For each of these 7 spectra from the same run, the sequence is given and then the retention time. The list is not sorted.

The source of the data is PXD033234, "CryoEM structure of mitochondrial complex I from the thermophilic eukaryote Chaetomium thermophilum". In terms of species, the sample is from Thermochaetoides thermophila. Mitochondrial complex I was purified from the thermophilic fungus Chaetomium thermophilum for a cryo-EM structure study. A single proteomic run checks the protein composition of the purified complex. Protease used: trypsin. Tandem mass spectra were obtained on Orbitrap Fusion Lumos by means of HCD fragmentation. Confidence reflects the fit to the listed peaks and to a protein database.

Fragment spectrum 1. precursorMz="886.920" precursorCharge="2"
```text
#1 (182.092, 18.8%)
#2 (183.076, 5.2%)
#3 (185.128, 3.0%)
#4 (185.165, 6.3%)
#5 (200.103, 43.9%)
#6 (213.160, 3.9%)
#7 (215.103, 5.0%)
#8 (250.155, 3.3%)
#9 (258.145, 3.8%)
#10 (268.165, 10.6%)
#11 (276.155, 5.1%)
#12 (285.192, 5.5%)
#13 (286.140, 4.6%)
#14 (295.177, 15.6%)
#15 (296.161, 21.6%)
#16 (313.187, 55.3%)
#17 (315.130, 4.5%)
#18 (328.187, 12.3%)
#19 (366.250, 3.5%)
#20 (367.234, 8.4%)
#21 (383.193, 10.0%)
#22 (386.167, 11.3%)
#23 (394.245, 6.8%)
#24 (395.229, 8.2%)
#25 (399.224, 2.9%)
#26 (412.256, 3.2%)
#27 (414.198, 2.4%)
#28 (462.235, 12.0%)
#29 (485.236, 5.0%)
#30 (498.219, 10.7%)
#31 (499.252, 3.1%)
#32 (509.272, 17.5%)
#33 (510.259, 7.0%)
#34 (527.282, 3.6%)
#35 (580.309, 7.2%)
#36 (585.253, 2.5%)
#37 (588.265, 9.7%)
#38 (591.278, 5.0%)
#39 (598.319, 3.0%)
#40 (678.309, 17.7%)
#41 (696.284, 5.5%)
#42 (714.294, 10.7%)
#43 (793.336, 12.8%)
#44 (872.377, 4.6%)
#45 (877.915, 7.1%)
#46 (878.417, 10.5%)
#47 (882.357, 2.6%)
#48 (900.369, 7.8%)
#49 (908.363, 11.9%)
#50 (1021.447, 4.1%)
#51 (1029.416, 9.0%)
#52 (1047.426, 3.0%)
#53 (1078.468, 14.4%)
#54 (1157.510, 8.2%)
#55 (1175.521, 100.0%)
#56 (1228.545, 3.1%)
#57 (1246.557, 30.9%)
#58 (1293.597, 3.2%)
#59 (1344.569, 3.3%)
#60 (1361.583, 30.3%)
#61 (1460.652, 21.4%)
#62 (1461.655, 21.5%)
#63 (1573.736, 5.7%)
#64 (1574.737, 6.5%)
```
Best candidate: QAIVDAPGLDDSEWEK (confident)
Peaks accounted for: 182.092 [b(2)-H2O], 183.076 [b(2)-NH3], 185.128 [int AI], 185.165 [int IV-CO], 200.103 [b(2)], 213.160 [int IV], 215.103 [int VD], 258.145 [y(2)-H2O], 268.165 [int PGL], 276.155 [y(2)], 285.192 [a(3)], 286.140 [int VDA], 295.177 [b(3)-H2O], 296.161 [b(3)-NH3], 313.187 [b(3)], 328.187 [int IVD], 383.193 [int VDAP], 394.245 [b(4)-H2O], 395.229 [b(4)-NH3], 399.224 [int AIVD], 412.256 [b(4)], 462.235 [y(3)], 498.219 [int PGLDD], 509.272 [b(5)-H2O], 510.259 [b(5)-NH3], 527.282 [b(5)], 580.309 [b(6)-H2O], 585.253 [int PGLDDS], 588.265 [y(10)(2+)], 591.278 [y(4)], 598.319 [b(6)], 678.309 [y(5)], 793.336 [y(6)], 877.915 [precursor-H2O(2+)], 878.417 [precursor-H2O(2+)+i], 908.363 [y(7)], 1021.447 [y(8)], 1078.468 [y(9)], 1157.510 [y(10)-H2O], 1175.521 [y(10)], 1228.545 [y(11)-H2O], 1246.557 [y(11)], 1293.597 [b(13)-H2O], 1344.569 [y(12)-NH3], 1361.583 [y(12)], 1460.652 [y(13)], 1461.655 [y(13)+i], 1573.736 [y(14)], 1574.737 [y(14)+i]
Elution time: 39.9 minutes

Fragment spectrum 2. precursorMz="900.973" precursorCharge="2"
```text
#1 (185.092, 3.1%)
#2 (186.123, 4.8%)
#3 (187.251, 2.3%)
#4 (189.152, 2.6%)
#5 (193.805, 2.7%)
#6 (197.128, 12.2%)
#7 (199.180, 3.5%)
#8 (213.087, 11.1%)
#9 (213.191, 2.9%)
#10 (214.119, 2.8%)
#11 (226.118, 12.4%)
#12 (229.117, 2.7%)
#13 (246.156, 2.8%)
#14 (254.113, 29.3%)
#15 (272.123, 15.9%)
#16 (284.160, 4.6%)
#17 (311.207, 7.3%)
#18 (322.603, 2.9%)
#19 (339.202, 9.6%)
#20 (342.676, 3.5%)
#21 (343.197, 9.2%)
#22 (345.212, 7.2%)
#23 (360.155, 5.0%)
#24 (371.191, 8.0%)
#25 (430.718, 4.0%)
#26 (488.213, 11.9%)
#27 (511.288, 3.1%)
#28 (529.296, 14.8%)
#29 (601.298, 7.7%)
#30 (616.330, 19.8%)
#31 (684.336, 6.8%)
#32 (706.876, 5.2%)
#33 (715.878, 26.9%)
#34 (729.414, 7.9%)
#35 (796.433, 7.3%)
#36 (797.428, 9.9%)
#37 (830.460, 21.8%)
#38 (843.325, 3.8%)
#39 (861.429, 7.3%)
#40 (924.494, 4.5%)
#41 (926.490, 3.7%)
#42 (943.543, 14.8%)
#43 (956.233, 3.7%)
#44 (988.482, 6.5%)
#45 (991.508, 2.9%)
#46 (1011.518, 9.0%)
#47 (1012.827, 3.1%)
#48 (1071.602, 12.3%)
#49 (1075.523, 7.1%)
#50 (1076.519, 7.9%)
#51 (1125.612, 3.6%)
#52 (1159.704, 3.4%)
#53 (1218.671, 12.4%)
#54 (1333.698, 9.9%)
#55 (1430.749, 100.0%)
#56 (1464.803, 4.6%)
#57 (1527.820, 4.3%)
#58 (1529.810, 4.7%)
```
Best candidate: SSPVPDFQLTLSPSPTK (confident)
Peaks accounted for: 185.092 [int SP], 197.128 [int PV], 213.087 [int PD], 254.113 [b(3)-H2O], 272.123 [b(3)], 284.160 [int SPV], 343.197 [a(4)], 345.212 [y(3)], 360.155 [int PDF], 371.191 [b(4)], 488.213 [int PDFQ], 511.288 [y(5)-H2O], 529.296 [y(5)], 601.298 [int PDFQL], 616.330 [y(6)], 684.336 [int PVPDFQ], 706.876 [y(13)-H2O(2+)], 715.878 [y(13)(2+)], 729.414 [y(7)], 830.460 [y(8)], 943.543 [y(9)], 1071.602 [y(10)], 1218.671 [y(11)], 1333.698 [y(12)], 1430.749 [y(13)], 1529.810 [y(14)]
Elution time: 44.5 minutes

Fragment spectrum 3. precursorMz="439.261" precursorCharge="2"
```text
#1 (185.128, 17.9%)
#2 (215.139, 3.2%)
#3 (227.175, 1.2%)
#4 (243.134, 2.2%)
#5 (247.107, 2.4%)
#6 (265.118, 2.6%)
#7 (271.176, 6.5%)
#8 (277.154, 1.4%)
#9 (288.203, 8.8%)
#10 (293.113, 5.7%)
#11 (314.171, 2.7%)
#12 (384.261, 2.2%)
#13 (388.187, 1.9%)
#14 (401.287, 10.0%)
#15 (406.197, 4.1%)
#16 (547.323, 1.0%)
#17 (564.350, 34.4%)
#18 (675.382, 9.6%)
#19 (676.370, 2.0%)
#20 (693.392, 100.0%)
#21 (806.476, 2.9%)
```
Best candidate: AIEYILR (confident)
Peaks accounted for: 185.128 [b(2)], 215.139 [int IE-CO], 227.175 [int IL], 243.134 [int IE], 265.118 [int EY-CO], 271.176 [y(2)-NH3], 277.154 [int YI], 288.203 [y(2)], 293.113 [int EY], 314.171 [b(3)], 384.261 [y(3)-NH3], 388.187 [int IEY-H2O], 401.287 [y(3)], 406.197 [int IEY], 547.323 [y(4)-NH3], 564.350 [y(4)], 675.382 [y(5)-H2O], 676.370 [y(5)-NH3], 693.392 [y(5)], 806.476 [y(6)]
Elution time: 35.9 minutes

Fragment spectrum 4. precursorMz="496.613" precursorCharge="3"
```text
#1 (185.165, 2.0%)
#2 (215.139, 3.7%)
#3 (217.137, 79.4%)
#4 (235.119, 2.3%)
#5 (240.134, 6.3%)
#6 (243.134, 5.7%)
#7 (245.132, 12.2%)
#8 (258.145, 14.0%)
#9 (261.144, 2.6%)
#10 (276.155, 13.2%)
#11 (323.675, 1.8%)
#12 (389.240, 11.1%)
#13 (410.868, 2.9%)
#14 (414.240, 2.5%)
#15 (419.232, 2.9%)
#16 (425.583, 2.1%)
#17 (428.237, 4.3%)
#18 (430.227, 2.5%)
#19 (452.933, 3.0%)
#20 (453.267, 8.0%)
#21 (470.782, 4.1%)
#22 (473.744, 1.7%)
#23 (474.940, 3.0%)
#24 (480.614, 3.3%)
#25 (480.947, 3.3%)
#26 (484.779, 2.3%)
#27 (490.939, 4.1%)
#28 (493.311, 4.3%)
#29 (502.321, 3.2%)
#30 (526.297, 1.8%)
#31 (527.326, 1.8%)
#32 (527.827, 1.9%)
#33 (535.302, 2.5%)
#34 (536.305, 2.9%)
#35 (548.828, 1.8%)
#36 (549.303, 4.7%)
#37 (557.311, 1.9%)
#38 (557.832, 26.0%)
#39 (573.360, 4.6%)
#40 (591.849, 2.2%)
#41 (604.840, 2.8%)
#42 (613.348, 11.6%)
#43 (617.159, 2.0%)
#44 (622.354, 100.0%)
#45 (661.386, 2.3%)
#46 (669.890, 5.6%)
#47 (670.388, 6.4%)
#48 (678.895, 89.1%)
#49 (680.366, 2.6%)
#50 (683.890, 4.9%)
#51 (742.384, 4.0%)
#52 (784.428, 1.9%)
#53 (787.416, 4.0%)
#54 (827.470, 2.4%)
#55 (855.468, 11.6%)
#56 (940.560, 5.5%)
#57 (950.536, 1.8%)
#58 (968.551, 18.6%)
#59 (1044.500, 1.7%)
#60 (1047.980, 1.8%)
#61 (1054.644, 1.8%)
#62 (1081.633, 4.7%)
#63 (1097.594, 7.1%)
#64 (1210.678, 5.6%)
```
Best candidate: MLEERKQAILEK (confident)
Peaks accounted for: 215.139 [int LE-CO], 217.137 [a(2)], 243.134 [int LE], 245.132 [b(2)], 258.145 [y(2)-H2O], 276.155 [y(2)], 389.240 [y(3)], 452.933 [y(11)(3+)], 490.939 [precursor-NH3(3+)], 493.311 [y(8)(2+)], 502.321 [y(4)], 548.828 [y(9)-H2O(2+)], 557.832 [y(9)(2+)], 573.360 [y(5)], 613.348 [y(10)-H2O(2+)], 622.354 [y(10)(2+)], 669.890 [y(11)-H2O(2+)], 670.388 [y(11)-NH3(2+)], 678.895 [y(11)(2+)], 787.416 [b(6)]
Elution time: 25.1 minutes

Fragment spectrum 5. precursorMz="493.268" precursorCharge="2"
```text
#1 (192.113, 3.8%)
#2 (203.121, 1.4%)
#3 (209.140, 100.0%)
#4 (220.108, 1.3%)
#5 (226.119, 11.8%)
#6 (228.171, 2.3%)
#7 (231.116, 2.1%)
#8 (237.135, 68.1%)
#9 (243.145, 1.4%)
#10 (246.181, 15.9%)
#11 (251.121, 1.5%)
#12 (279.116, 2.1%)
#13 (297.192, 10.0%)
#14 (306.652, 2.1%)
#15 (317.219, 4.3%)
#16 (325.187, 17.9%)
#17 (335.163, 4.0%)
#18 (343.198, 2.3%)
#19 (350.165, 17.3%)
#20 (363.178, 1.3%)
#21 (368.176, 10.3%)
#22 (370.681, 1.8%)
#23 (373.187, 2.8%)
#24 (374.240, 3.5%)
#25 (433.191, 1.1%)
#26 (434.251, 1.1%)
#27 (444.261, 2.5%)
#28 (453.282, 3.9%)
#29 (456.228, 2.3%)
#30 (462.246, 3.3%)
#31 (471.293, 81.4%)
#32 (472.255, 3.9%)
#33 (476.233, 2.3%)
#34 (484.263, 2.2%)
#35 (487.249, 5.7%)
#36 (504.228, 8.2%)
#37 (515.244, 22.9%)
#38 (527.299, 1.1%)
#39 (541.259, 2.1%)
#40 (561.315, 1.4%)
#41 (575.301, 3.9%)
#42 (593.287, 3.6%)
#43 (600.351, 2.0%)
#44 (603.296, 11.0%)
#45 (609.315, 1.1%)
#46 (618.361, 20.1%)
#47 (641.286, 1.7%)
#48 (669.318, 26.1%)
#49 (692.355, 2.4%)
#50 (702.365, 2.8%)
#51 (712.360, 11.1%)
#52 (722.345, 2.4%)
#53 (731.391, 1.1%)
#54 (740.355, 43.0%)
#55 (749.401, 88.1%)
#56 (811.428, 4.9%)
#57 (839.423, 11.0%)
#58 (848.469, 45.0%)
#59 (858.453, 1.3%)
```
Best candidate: HVMFPGAVK (confident)
Peaks accounted for: 203.121 [int VM-CO], 209.140 [a(2)], 226.119 [int PGA], 228.171 [y(2)-H2O], 231.116 [int VM], 237.135 [b(2)], 246.181 [y(2)], 251.121 [int MF-CO], 279.116 [int MF], 306.652 [b(5)(2+)], 317.219 [y(3)], 325.187 [int PGAV], 335.163 [b(6)(2+)], 350.165 [b(3)-H2O], 368.176 [b(3)], 370.681 [b(7)(2+)], 373.187 [int FPGA], 374.240 [y(4)], 433.191 [int MFPG], 471.293 [y(5)], 484.263 [precursor-H2O(2+)], 487.249 [a(4)], 515.244 [b(4)], 618.361 [y(6)], 669.318 [b(6)], 712.360 [a(7)], 722.345 [b(7)-H2O], 740.355 [b(7)], 749.401 [y(7)], 811.428 [a(8)], 839.423 [b(8)], 848.469 [y(8)]
Elution time: 29.4 minutes

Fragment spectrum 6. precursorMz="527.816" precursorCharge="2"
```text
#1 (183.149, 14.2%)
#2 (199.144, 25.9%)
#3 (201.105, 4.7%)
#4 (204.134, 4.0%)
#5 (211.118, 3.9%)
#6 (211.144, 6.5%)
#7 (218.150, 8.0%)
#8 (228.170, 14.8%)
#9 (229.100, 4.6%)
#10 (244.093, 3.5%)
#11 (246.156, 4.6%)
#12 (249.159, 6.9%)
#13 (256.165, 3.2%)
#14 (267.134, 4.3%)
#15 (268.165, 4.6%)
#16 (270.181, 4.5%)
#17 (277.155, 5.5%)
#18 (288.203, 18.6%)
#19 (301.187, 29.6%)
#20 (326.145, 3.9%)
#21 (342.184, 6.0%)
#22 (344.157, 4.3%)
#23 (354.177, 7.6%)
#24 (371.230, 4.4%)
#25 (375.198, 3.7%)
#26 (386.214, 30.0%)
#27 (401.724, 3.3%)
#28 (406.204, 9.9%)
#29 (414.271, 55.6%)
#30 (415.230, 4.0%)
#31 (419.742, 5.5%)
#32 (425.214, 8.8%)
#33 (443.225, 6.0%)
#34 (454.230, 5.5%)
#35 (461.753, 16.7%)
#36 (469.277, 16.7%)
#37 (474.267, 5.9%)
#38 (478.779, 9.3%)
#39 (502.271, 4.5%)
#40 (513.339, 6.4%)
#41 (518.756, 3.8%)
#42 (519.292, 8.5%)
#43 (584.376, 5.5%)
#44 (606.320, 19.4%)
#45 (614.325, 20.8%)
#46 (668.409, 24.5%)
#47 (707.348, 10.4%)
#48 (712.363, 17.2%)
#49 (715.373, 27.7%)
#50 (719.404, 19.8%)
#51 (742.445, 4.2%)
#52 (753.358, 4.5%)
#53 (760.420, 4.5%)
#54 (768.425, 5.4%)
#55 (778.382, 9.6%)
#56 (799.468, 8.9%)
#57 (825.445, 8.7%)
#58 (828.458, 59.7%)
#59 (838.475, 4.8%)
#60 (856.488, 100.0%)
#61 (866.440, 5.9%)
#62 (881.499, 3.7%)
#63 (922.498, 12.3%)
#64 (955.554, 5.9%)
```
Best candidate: VVGGGTAVPVAK (confident)
Peaks accounted for: 199.144 [b(2)], 218.150 [y(2)], 228.170 [a(3)], 256.165 [b(3)], 268.165 [int AVP], 414.271 [y(4)], 419.742 [y(10)-H2O(2+)], 469.277 [y(11)-H2O(2+)], 513.339 [y(5)], 584.376 [y(6)], 742.445 [y(8)], 799.468 [y(9)], 838.475 [y(10)-H2O], 856.488 [y(10)], 955.554 [y(11)]
Elution time: 27.4 minutes

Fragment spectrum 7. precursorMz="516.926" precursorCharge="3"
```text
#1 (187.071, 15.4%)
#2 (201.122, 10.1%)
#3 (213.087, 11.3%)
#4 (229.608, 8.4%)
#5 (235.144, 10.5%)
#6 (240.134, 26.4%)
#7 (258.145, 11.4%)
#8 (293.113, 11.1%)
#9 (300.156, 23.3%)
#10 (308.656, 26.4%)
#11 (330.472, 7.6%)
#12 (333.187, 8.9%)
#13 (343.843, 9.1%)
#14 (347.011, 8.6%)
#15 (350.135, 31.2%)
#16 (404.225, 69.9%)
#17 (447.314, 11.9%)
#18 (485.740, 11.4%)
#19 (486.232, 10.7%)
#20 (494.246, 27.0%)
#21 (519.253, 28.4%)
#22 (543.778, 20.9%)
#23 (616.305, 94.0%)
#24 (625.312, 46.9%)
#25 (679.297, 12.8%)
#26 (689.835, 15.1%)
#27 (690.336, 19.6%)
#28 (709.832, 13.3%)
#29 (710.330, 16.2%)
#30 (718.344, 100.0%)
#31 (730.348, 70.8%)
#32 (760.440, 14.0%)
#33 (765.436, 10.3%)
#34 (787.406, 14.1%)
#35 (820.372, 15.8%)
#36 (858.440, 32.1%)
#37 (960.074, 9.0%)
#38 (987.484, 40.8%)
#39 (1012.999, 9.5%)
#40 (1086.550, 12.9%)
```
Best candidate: IGEYVEKNPDAGTR (confident)
Peaks accounted for: 187.071 [int GE], 213.087 [int PD], 240.134 [int EK-H2O], 258.145 [int EK], 293.113 [int EY], 300.156 [b(3)], 308.656 [y(6)(2+)], 333.187 [y(3)], 350.135 [int GEY], 404.225 [y(4)], 494.246 [y(9)(2+)], 519.253 [y(5)], 543.778 [y(10)(2+)], 616.305 [y(6)], 625.312 [y(11)(2+)], 689.835 [y(12)(2+)], 690.336 [y(12)(2+)+i], 709.832 [y(13)-NH3(2+)], 710.330 [y(13)-NH3(2+)+i], 718.344 [y(13)(2+)], 730.348 [y(7)], 858.440 [y(8)], 987.484 [y(9)], 1086.550 [y(10)]
Elution time: 24.7 minutes